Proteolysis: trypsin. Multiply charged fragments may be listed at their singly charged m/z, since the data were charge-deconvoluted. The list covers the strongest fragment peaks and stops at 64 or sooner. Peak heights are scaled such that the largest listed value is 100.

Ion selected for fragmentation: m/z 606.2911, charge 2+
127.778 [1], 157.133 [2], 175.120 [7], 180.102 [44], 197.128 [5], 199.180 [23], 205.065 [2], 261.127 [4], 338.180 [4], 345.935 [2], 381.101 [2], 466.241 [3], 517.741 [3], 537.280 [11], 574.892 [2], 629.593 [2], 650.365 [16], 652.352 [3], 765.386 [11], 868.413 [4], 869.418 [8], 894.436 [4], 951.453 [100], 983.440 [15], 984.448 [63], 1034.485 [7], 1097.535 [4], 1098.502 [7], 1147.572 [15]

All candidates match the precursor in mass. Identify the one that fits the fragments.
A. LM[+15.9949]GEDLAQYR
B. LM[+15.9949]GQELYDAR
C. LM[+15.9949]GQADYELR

LM[+15.9949]GEDLAQYR, choice A. Per candidate, the matched b and y ions number 10 for A, 5 for B and 5 for C.

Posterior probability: 99%
Peak labels:
mz,ion
175.120,y1
197.128,b2-CH4SO
205.065,internal-M[+15.9949]G
261.127,b2
338.180,y2
466.241,y3
537.280,y4
650.365,y5
765.386,y6
894.436,y7
951.453,y8
1034.485,y9-CH4SO
1098.502,y9